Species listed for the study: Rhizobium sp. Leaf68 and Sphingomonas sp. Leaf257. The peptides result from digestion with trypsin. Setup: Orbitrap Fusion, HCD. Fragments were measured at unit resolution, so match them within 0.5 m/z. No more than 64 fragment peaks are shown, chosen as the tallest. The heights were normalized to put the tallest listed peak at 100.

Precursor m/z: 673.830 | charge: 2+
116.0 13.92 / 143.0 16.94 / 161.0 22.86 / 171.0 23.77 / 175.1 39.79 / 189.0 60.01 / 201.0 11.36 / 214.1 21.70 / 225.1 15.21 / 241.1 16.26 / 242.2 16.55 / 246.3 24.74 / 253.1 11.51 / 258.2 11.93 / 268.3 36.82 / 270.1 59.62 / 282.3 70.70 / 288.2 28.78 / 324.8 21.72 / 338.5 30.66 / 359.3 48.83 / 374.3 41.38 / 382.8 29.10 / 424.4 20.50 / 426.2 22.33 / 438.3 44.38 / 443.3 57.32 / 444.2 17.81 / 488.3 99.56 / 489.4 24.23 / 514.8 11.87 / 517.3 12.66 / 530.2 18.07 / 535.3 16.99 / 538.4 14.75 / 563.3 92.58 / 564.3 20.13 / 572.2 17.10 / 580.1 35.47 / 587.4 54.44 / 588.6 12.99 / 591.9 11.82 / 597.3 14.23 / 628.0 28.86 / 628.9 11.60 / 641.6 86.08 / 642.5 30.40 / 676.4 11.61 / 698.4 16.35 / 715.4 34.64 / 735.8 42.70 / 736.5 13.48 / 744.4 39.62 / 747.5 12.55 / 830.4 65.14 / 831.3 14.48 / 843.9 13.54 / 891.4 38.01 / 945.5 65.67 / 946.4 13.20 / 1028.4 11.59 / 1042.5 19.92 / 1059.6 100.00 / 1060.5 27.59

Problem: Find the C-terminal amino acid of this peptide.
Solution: R (arginine).

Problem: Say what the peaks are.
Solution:
- a(2), 161.0
- b(2)-H2O, 171.0
- y(1), 175.1
- b(2), 189.0
- b(3)-H2O or y(2)-H2O, 270.1
- b(3) or y(2), 288.2
- y(3), 359.3
- y(4), 488.3
- y(4) M+1, 489.4
- b(5), 517.3
- y(10)++, 580.1
- y(5), 587.4
- y(5) M+1, 588.6
- y(6)-NH3, 698.4
- y(6), 715.4
- y(7), 830.4
- y(7) M+1, 831.3
- y(8), 945.5
- y(8) M+1, 946.4
- y(9)-NH3 or b(10)-NH3, 1042.5
- y(9), 1059.6
- y(9) M+1, 1060.5

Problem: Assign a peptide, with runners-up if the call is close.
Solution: STVNDDQVEALR, 99%

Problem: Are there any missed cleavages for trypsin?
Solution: No missed sites.

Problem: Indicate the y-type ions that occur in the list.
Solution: y1, y3, y4, y5, y6, y7, y8, y9 and y10.